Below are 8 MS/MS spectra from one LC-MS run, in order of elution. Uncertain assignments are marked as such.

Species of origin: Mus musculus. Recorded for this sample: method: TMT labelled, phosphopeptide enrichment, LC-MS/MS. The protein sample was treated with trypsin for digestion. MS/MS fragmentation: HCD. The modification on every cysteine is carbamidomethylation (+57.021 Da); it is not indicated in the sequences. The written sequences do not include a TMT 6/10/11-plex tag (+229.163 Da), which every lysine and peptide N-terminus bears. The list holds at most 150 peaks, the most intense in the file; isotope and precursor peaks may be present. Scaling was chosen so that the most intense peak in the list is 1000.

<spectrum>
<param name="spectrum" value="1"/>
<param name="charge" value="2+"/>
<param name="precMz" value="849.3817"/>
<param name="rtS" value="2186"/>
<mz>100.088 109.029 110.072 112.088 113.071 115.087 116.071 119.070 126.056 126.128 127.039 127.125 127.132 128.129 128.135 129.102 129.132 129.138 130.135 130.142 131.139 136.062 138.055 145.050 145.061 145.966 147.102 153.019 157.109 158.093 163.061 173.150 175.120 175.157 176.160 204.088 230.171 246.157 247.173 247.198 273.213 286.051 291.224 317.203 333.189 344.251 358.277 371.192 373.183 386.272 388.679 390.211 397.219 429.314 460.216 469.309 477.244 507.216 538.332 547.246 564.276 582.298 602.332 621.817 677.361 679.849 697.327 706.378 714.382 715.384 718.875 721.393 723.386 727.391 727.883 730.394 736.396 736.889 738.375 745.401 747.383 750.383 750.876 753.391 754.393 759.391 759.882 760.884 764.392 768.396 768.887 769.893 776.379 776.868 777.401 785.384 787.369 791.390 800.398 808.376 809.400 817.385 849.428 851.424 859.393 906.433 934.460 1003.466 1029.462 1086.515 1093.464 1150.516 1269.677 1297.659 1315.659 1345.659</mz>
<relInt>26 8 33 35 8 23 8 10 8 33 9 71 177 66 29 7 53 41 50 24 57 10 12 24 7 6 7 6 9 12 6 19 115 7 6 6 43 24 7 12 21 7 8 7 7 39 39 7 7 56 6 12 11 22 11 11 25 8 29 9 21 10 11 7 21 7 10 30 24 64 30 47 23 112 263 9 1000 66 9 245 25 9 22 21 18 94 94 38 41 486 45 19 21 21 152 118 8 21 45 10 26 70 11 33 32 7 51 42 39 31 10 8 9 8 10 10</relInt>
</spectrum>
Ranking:
1) RM[+15.9949]S[+79.9663]M[+15.9949]SSISSGSAR	0.85
Mods: oxidation on M2, phosphorylation on S3 and oxidation on M4
Annotated peaks: reporter ion (127.132), y1 (175.120), reporter ion (127.125), prec-64^2+ (817.385), reporter ion (128.129), reporter ion (131.139), b1 (386.272), reporter ion (129.132), y10-64 (934.460), reporter ion (130.135), prec-98^2+ (800.398), cleaved tag (230.171), reporter ion (129.138), y8 (764.392), a1 (358.277), imm(R-17) (112.088), reporter ion (126.128), y9 (851.424), reporter ion (128.135), y5 (477.244), y2 (246.157), reporter ion (130.142), y6 (564.276), y7 (677.361), y1-17 (158.093), y4 (390.211), b3-98 (602.332), b2-64 (469.309), y5-17 (460.216), y6-17 (547.246), y1-18 (157.109), y4-17 (373.183), y3 (333.189)

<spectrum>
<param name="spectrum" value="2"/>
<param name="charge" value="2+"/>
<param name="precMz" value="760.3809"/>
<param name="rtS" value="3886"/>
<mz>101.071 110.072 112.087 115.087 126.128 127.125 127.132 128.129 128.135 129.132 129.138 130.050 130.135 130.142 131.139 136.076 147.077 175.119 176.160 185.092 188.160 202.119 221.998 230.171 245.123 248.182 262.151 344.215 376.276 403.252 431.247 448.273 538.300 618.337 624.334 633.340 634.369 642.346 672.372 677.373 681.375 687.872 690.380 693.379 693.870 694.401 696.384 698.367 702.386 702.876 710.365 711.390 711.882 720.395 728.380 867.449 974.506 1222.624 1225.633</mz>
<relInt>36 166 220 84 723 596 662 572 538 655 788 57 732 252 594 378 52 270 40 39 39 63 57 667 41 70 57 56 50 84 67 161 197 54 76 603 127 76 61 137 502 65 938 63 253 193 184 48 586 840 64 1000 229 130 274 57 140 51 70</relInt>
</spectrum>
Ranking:
1) GGSS[+79.9663]LDRLYSR	0.95
Mods: phosphorylation on S4
Annotated peaks: prec-98^2+ (711.390), reporter ion (129.138), reporter ion (130.135), reporter ion (126.128), cleaved tag (230.171), reporter ion (127.132), reporter ion (129.132), reporter ion (127.125), reporter ion (131.139), reporter ion (128.129), reporter ion (128.135), imm(Y) (136.076), b6-98 (728.380), y1 (175.119), reporter ion (130.142), imm(R-17) (112.087), y4 (538.300), y5 (694.401), y5-17 (677.373), a3 (403.252), b10-98^2+ (624.334), b3 (431.247), y2 (262.151), b2 (344.215), y2-17 (245.123)

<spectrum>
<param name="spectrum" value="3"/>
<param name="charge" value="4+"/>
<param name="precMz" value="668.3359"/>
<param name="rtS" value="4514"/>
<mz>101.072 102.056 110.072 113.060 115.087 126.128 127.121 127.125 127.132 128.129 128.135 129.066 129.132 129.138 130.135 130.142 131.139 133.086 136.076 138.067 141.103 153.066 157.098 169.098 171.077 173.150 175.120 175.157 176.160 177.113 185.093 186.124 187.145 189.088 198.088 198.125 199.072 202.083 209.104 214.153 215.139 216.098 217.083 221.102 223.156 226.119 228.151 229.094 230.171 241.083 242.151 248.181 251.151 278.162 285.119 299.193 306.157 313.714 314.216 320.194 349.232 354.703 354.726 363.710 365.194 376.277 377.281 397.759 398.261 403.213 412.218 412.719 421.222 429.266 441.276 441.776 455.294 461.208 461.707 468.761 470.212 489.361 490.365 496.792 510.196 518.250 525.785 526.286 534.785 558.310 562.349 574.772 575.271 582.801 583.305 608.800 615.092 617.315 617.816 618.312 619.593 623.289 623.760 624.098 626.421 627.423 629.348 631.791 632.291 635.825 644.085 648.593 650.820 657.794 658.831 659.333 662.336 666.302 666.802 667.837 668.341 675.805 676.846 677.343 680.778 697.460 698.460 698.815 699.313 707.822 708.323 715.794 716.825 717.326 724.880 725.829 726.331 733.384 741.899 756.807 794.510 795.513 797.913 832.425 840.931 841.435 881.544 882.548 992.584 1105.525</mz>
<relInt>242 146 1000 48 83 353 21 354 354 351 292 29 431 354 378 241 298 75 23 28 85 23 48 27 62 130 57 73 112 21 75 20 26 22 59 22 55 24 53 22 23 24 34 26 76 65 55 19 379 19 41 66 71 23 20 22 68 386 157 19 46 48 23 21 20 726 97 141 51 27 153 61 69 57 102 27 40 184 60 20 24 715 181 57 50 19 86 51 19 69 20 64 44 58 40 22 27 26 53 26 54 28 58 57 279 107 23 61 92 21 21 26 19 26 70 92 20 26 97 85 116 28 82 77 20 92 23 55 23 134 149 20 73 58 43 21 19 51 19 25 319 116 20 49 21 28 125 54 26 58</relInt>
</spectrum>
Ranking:
1) S[+79.9663]RPSS[+79.9663]DLNNSTLQSPAHLK	0.55
2) S[+79.9663]RPS[+79.9663]SDLNNSTLQSPAHLK	0.45
Same sequence; the site is what is uncertain.
Annotated peaks (first sequence): imm(H) (110.072), y1 (376.277), y2 (489.361), reporter ion (129.132), y3^2+ (313.714), cleaved tag (230.171), reporter ion (130.135), reporter ion (127.132), reporter ion (129.138), reporter ion (127.125), reporter ion (126.128), reporter ion (128.129), y5 (794.510), reporter ion (131.139), reporter ion (128.135), y3 (626.421), imm(Q) (101.072), reporter ion (130.142), b6-98^2+ (461.208), y2 isotope (490.365), y3^2+ isotope (314.216), y5^2+ (397.759), y6 (881.544), y5 isotope (795.513), y3 isotope (627.423), y6^2+ (441.276), y1 isotope (377.281), b9-98^2+ isotope (632.291), y4 (697.460), internal-PA-28 (141.103), internal-HL-28 (223.156), internal-PS (185.093), internal-HL (251.151), internal-PAH (306.157), b8-98^2+ (574.772), internal-ST-18 (171.077), b9-98^2+ (631.791), b6-98^2+ isotope (461.707), internal-QS-18 (198.088), b8^2+ (623.760), y7-17^2+ (496.792), b2-98^2+ (228.151), y6 isotope (882.548), internal-AH (209.104), y5^2+ isotope (398.261), b6^2+ (510.196), internal-PS-28 (157.098), y4^2+ (349.232), b8-98^2+ isotope (575.271), internal-LQ (242.151), b2-98 (455.294), y6^2+ isotope (441.776), internal-PA (169.098), internal-TL-28 (187.145), y7-17 (992.584), internal-NS (202.083), internal-QS (216.098), y4 isotope (698.460), internal-TL (215.139), internal-ST (189.088), b11-98^2+ (725.829), reporter ion (127.121), b9^2+ (680.778), b4-98^2+ (320.194), internal-NN (229.094), b11-98^2+ isotope (726.331)

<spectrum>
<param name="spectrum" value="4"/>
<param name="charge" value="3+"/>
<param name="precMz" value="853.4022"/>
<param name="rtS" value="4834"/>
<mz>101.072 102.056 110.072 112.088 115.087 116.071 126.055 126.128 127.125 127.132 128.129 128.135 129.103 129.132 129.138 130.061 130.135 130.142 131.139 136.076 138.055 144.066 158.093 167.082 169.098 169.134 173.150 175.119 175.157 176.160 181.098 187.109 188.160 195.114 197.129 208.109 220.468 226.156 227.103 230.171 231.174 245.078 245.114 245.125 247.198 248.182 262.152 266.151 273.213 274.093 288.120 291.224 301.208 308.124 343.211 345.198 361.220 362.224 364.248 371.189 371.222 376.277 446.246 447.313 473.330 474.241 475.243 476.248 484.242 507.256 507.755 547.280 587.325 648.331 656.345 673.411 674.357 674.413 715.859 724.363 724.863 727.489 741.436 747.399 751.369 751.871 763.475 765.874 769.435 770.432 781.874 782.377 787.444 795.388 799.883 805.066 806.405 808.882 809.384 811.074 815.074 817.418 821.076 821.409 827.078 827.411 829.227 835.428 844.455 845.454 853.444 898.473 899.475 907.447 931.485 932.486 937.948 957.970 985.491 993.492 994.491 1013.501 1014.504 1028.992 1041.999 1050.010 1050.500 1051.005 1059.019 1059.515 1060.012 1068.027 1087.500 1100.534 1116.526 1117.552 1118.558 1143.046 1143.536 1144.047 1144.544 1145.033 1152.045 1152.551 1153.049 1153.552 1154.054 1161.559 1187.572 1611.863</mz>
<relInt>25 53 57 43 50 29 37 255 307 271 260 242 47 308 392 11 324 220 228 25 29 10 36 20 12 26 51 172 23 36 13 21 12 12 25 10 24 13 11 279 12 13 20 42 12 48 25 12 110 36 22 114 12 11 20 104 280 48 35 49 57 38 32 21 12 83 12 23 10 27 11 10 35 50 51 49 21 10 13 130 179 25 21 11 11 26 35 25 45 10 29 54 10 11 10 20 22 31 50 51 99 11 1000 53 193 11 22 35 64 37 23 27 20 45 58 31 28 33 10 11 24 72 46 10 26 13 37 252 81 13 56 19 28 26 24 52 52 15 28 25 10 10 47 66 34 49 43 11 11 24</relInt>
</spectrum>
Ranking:
1) DELS[+79.9663]LEDSSRGESPVTADVSR	0.99
Mods: phosphorylation on S4
Annotated peaks: reporter ion (129.138), reporter ion (130.135), reporter ion (129.132), reporter ion (127.125), y3 (361.220), cleaved tag (230.171), reporter ion (127.132), reporter ion (128.129), reporter ion (126.128), reporter ion (128.135), reporter ion (131.139), reporter ion (130.142), y14^2+ isotope (724.863), y1 (175.119), y14^2+ (724.363), b1 (345.198), b2 (474.241), b7-98 (1013.501), y8 (844.455), y9 (931.485), y15^2+ isotope (782.377), imm(E) (102.056), y11 (1117.552), y11 isotope (1118.558), b4-98 (656.345), y6 (648.331), b13-98^2+ isotope (809.384), y3 isotope (362.224), b7-98 isotope (1014.504), b5-98 (769.435), imm(R-17) (112.088), y2-17 (245.125), y8 isotope (845.454), b18-98^2+ (1050.500), y1-17 (158.093), b3 (587.325), a2 (446.246), y9 isotope (932.486), b13-98^2+ (808.882), y15^2+ (781.874), b6-98 (898.473), b8-98 (1100.534), y2 (262.152), y4 (476.248), internal-TAD (288.120), y3-18 (343.211), b6-98 isotope (899.475), cleaved tag isotope (231.174), b2 isotope (475.243), y7 (747.399), b9-98 (1187.572), internal-PVTAD (484.242), b5-98 isotope (770.432), y5 (547.280)

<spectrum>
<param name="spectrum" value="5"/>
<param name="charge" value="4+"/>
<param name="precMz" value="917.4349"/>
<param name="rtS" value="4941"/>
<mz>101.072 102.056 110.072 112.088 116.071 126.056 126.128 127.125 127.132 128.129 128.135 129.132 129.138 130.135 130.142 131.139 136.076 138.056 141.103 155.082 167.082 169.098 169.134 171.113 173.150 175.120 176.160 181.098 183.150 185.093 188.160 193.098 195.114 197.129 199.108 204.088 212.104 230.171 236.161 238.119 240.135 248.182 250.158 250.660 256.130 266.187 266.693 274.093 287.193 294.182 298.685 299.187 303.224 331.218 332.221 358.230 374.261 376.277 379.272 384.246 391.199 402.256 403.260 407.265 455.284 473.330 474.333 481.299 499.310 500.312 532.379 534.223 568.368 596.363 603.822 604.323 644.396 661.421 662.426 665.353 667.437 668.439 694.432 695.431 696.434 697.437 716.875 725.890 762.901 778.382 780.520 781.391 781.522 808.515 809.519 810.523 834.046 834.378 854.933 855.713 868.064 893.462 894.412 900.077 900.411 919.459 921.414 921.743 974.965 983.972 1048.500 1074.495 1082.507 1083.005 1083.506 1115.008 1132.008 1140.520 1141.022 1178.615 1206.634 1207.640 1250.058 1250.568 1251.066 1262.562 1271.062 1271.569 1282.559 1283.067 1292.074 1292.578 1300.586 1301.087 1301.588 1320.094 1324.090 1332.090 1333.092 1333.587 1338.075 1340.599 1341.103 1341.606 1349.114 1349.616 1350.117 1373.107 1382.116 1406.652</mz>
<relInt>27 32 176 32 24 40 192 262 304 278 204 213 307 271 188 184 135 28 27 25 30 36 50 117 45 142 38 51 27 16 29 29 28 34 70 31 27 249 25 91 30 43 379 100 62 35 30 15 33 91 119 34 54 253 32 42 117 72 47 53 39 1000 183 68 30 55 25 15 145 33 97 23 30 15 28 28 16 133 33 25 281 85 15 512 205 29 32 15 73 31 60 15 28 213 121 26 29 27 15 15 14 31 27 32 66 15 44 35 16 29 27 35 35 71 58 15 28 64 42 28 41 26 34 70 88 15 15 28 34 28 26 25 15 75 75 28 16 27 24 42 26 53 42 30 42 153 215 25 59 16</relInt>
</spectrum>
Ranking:
1) TAPPVLPTGYDSEEEEESRPM[+15.9949]S[+79.9663]YDEKR	0.20
2) TAPPVLPTGYDSEEEEES[+79.9663]RPM[+15.9949]SYDEKR	0.20
3) TAPPVLPT[+79.9663]GYDSEEEEESRPM[+15.9949]SYDEKR	0.15
4) TAPPVLPTGYDS[+79.9663]EEEEESRPM[+15.9949]SYDEKR	0.15
Same sequence; the site is what is uncertain.
Annotated peaks (first sequence): b2 (402.256), b5 (695.431), reporter ion (129.138), reporter ion (127.132), a5 (667.437), reporter ion (128.129), reporter ion (130.135), reporter ion (127.125), b1 (331.218), cleaved tag (230.171), b6 (808.515), reporter ion (129.132), b5 isotope (696.434), reporter ion (128.135), reporter ion (126.128), reporter ion (130.142), reporter ion (131.139), b2 isotope (403.260), b3 (499.310), y1 (175.120), imm(Y) (136.076), y3 (661.421), b6 isotope (809.519), a2 (374.261), y2 (532.379), internal-PPV (294.182), internal-PTG-18 (238.119), a5 isotope (668.439), internal-PPVL (407.265), internal-PTG (256.130), a6 (780.520), a1 (303.224), b2-18 (384.246), b3 isotope (500.312), y3 isotope (662.426), b1 isotope (332.221), imm(R-17) (112.088), imm(E) (102.056), a4 (568.368), y2^2+ (266.693), b5 2nd isotope (697.437), a6 isotope (781.522), b6 2nd isotope (810.523), internal-PTGYD (534.223), y3-17 (644.396), b3-18 (481.299), b4 (596.363)

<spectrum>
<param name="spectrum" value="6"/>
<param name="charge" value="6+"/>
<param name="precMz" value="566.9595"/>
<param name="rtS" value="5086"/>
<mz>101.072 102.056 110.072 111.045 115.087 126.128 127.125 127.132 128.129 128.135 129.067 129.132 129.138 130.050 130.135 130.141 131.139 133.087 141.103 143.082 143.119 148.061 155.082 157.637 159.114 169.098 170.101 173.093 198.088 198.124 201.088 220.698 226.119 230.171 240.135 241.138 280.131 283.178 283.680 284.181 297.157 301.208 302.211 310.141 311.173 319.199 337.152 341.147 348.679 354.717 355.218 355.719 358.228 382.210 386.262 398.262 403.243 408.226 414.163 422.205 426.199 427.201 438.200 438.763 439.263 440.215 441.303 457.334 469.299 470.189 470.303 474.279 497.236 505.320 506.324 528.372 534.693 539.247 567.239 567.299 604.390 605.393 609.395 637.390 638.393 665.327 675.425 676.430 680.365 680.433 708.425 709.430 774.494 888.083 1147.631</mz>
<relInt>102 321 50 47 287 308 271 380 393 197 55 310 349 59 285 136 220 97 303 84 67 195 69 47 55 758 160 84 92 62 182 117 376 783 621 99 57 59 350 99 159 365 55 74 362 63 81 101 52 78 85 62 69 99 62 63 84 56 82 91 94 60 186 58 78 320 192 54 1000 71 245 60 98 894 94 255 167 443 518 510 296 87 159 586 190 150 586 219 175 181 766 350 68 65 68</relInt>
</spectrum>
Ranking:
1) APAPAAPAAAEPQAEAPAAAASSEQS[+79.9663]VAVKE	0.40
2) APAPAAPAAAEPQAEAPAAAAS[+79.9663]SEQSVAVKE	0.25
3) APAPAAPAAAEPQAEAPAAAASS[+79.9663]EQSVAVKE	0.25
Same sequence; the site is what is uncertain.
Annotated peaks (first sequence): b3 (469.299), y2 (505.320), cleaved tag (230.171), b6 (708.425), internal-APA (240.135), b5 (637.390), y4 (675.425), reporter ion (128.129), reporter ion (127.132), b1 (301.208), internal-APAA (311.173), b6 isotope (709.430), reporter ion (129.138), imm(E) (102.056), internal-PAAAE (440.215), reporter ion (129.132), reporter ion (126.128), y3 (604.390), reporter ion (130.135), reporter ion (127.125), internal-AVK (528.372), b3 isotope (470.303), reporter ion (131.139), y4 isotope (676.430), reporter ion (128.135), y1 (148.061), a3 (441.303), b5 isotope (638.393), a6 (680.433), a5 (609.395), internal-PQA (297.157), reporter ion (130.141), imm(Q) (101.072), internal-APA isotope (241.138), internal-PAAAA (382.210), internal-PQAEA (497.236), y2 isotope (506.324), internal-AEPQ (426.199), y3 isotope (605.393), b11 (1147.631), y5 (774.494), b2 (398.262), y1-18 (130.050), internal-PAPAA (408.226), b1 isotope (302.211)

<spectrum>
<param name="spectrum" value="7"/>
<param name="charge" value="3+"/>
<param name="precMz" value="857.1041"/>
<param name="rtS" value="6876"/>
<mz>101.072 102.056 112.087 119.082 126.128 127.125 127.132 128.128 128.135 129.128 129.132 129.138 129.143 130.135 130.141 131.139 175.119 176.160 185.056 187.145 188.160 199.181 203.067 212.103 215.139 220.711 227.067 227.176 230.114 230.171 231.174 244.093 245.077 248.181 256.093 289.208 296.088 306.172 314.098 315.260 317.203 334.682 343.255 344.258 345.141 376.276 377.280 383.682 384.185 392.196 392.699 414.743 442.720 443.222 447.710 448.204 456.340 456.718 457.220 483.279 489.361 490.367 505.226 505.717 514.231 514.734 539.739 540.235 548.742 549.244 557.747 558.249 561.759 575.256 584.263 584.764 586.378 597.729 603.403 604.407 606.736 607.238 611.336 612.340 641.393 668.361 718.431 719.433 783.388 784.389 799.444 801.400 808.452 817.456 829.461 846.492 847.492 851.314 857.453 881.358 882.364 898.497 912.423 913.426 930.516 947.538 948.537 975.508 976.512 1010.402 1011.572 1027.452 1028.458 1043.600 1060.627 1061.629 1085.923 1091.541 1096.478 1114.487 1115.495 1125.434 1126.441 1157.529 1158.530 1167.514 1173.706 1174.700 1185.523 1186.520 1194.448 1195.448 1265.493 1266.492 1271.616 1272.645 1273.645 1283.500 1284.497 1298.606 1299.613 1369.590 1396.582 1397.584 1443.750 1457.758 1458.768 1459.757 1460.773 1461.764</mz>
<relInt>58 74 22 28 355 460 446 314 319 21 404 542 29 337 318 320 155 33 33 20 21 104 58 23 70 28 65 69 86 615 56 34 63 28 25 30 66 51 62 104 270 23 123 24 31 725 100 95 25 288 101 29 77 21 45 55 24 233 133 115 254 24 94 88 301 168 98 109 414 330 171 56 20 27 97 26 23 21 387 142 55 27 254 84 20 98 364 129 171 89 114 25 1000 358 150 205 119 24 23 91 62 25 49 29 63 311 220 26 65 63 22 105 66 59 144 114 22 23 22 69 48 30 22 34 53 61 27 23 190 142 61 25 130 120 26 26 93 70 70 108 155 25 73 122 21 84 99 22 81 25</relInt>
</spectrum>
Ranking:
1) SPS[+79.9663]QGDEDSALILTQDNLK	0.90
2) S[+79.9663]PSQGDEDSALILTQDNLK	0.10
Same sequence; the site is what is uncertain.
Mods: phosphorylation on S3
Annotated peaks (first sequence): y1 (376.276), cleaved tag (230.171), reporter ion (129.138), reporter ion (127.125), reporter ion (127.132), reporter ion (129.132), y3 (603.403), y4 (718.431), reporter ion (126.128), reporter ion (130.135), reporter ion (131.139), reporter ion (128.135), reporter ion (130.141), reporter ion (128.128), y6 (947.538), b1 (317.203), b4-98 (611.336), y2 (489.361), y6 isotope (948.537), y5 (846.492), b10-98 (1185.523), b6-98 (783.388), b11-98 isotope (1299.613), y5-17 (829.461), y7 (1060.627), b10-98 isotope (1186.520), y3 isotope (604.407), b10-18 (1265.493), y4 isotope (719.433), b11 isotope (1397.584), b10-18 isotope (1266.492), y5 isotope (847.492), b3-98 (483.279), y7 isotope (1061.629), b11-98 (1298.606), b8-98 (1027.452), internal-LI-28 (199.181), y1 isotope (377.280), b5-98 (668.361), b6 (881.358), b6-98 isotope (784.389), internal-TQ (230.114), b4-98 isotope (612.340), imm(E) (102.056), b11 (1396.582), internal-LT (215.139), b10 (1283.500), b10 isotope (1284.497), b9-98 (1114.487), internal-LI (227.176), b8-98 isotope (1028.458), internal-DE-18 (227.067), y6-17 (930.516), b7 (1010.402), internal-DE (245.077), b6 isotope (882.364), b9-18 (1194.448), y7-17 (1043.600), imm(Q) (101.072), internal-DS (203.067), cleaved tag isotope (231.174), b7-98 (912.423), b9-98 isotope (1115.495), internal-QD (244.093), internal-DS-18 (185.056), internal-TQD (345.141), a1 (289.208), b8 (1125.434), y5-18^2+ (414.743), b7-98 isotope (913.426), reporter ion (129.143), y8 (1173.706), b9-18 isotope (1195.448), y2 isotope (490.367), y3-17 (586.378), internal-TQ-18 (212.103), y8 isotope (1174.700), b8 isotope (1126.441), reporter ion (129.128), internal-LT-28 (187.145)

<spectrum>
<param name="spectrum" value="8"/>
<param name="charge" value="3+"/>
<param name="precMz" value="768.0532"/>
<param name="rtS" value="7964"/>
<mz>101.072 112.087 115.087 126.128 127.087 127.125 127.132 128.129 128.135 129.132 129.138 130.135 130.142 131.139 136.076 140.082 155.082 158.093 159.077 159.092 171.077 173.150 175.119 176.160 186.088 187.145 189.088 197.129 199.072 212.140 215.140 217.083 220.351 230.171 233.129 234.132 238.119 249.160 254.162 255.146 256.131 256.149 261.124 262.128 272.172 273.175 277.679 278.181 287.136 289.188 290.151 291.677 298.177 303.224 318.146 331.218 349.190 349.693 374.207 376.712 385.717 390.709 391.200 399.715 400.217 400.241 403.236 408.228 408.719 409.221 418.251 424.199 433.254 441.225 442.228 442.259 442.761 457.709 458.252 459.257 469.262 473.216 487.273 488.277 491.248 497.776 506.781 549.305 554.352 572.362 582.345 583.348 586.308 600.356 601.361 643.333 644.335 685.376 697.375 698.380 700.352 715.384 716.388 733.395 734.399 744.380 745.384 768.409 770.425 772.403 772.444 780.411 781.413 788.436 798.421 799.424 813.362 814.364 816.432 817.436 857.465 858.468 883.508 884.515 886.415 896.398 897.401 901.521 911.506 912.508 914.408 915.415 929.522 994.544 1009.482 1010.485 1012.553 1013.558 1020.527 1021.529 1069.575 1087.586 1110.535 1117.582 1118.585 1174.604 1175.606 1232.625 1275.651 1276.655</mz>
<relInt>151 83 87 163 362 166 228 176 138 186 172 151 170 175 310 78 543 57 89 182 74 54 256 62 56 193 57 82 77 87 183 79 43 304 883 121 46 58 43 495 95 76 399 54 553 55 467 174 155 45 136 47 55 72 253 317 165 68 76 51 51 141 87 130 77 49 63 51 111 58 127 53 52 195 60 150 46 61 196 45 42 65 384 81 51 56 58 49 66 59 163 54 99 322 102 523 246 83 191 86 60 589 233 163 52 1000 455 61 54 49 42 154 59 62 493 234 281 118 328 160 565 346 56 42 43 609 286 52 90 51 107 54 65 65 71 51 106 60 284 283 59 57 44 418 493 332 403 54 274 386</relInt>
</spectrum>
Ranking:
1) TSS[+79.9663]LDTITGPYLTGQWPR	0.95
Mods: phosphorylation on S3
Annotated peaks: y6 (744.380), internal-PY-28 (233.129), b6-18 (896.398), b5-98 (715.384), y7 (857.465), y2 (272.172), internal-GP (155.082), y5 (643.333), y2-17 (255.146), y9 isotope (1118.585), y6 isotope (745.384), y9 (1117.582), y10 isotope (1175.606), internal-PY (261.124), y11 isotope (1276.655), b3-98 (487.273), internal-GP-28 (127.087), y7 isotope (858.468), y10 (1174.604), b6-98 (816.432), b4-98 (600.356), b1 (331.218), imm(Y) (136.076), cleaved tag (230.171), b6-18 isotope (897.401), y8 (1020.527), y8 isotope (1021.529), b5 (813.362), y11 (1275.651), y1 (175.119), internal-GPY (318.146), y5 isotope (644.335), b5-98 isotope (716.388), reporter ion (127.132), y3 (458.252), y3-17 (441.225), internal-TI-28 (187.145), reporter ion (129.132), internal-TI (215.140), imm(W) (159.092), reporter ion (128.129), reporter ion (131.139), reporter ion (129.138), reporter ion (130.142), reporter ion (127.125), reporter ion (126.128), b6-98 isotope (817.436), internal-TGQ (287.136), reporter ion (130.135), imm(Q) (101.072), reporter ion (128.135), b2 (418.251), internal-PY-28 isotope (234.132), b5 isotope (814.364), b6 (914.408), b4-98 isotope (601.361), y4 (586.308), internal-TGP (256.131), internal-TG (159.077), imm(R-17) (112.087), internal-TI-18 (197.129), b3-98 isotope (488.277), internal-DT (217.083), internal-LTGQ (400.217), internal-DT-18 (199.072), y2-17 isotope (256.149), internal-PYL (374.207), a1 (303.224), b7-18 (1009.482), internal-TGQW (473.216), b7-98 (929.522), y3-17 isotope (442.228), b9-98 (1087.586), y1-17 (158.093), internal-DT-28 (189.088), internal-GQ (186.088), y2 isotope (273.175), b6 isotope (915.415), internal-PY isotope (262.128), b7-18 isotope (1010.485), b2-18 (400.241), internal-TGP-18 (238.119), y3 isotope (459.257), b8-18 (1110.535), y2-18 (254.162), a6 (886.415)